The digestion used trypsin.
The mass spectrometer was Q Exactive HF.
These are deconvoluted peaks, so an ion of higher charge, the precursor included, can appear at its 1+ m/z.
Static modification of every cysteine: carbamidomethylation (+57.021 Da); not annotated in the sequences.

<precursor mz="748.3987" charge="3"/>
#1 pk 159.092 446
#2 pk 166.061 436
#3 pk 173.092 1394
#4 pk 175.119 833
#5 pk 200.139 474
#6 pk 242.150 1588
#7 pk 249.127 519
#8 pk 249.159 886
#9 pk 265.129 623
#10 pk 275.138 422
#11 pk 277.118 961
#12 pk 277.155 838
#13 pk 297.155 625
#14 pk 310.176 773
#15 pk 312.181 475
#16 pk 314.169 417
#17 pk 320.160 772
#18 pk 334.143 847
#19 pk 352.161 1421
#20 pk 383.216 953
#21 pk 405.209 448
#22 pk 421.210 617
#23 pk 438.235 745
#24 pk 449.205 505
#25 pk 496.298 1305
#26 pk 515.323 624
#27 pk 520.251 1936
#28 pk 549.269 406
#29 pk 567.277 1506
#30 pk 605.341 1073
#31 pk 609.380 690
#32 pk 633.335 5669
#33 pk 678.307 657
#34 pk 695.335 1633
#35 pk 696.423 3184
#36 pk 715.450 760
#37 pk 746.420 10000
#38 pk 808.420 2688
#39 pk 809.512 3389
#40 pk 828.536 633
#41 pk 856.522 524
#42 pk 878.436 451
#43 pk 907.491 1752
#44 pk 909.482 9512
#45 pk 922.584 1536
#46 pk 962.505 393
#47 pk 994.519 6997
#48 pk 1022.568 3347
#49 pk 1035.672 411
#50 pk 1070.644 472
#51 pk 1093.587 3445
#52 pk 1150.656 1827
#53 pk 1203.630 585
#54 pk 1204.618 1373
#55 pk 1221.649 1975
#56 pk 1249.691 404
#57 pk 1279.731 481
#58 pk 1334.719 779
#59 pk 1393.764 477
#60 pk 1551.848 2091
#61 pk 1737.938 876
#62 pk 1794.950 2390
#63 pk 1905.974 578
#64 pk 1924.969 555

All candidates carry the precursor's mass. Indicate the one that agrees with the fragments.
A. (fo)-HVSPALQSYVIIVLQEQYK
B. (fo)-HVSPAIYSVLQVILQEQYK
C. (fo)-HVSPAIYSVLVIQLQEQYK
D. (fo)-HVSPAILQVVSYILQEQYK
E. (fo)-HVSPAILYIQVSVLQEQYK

Pick E, (fo)-HVSPAILYIQVSVLQEQYK.

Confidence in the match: 0.85
Ions assigned:
| m/z | ion |
|---|---|
| 166.061 | b1 |
| 242.150 | int(IQ) |
| 249.159 | int(LY-CO) |
| 265.129 | b2 |
| 275.138 | y4-H2O^2+ |
| 277.155 | int(LY) |
| 310.176 | y2 |
| 352.161 | b3 |
| 421.210 | y3-NH3 |
| 438.235 | y3 |
| 520.251 | b5 |
| 549.269 | y4-H2O |
| 567.277 | y4 |
| 605.341 | a6 |
| 633.335 | b6 |
| 678.307 | y5-NH3 |
| 695.335 | y5 |
| 746.420 | b7 |
| 808.420 | y6 |
| 907.491 | y7 |
| 909.482 | b8 |
| 994.519 | y8 |
| 1022.568 | b9 |
| 1093.587 | y9 |
| 1203.630 | y10-H2O |
| 1204.618 | y10-NH3 |
| 1221.649 | y10 |
| 1249.691 | b11 |
| 1334.719 | y11 |